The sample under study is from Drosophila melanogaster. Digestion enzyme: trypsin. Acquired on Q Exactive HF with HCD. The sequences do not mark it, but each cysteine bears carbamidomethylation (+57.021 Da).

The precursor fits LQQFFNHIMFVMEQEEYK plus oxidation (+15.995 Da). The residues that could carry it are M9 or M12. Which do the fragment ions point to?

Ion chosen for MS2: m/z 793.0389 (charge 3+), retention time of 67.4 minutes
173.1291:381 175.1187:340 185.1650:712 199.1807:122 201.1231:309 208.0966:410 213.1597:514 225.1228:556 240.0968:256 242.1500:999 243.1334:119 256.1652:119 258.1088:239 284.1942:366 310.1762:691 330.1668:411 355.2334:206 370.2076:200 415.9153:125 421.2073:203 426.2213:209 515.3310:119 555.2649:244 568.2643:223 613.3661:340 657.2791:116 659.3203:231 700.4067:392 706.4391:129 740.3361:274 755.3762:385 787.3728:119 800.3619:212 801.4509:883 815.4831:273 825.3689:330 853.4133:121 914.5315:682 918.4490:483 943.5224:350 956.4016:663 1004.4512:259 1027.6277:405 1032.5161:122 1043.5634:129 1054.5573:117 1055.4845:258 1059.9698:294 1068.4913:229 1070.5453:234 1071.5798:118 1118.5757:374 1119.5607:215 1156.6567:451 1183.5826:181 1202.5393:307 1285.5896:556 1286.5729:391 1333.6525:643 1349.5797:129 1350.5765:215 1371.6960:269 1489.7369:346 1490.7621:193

M9 bears the modification, and the peptide is LQQFFNHIM[Oxidation]FVMEQEEYK. There is a fit between y7 at 956.4016, y8 at 1055.4845 and y9 at 1202.5393 and M9, and none between y7 at 956.4016, y8 at 1055.4845 and y9 at 1202.5393 and M12.

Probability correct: 99%
Interpreted peaks: 225.1228 b2-17; 242.1500 b2; 310.1762 y2; 370.2076 b3; 421.2073 y3-18; 568.2643 y4; 787.3728 precursor-17(3+); 800.3619 y12(2+); 825.3689 y6; 956.4016 y7; 1004.4512 y15(2+); 1055.4845 y8; 1059.9698 y16-17(2+); 1068.4913 y16(2+); 1202.5393 y9; 1349.5797 y10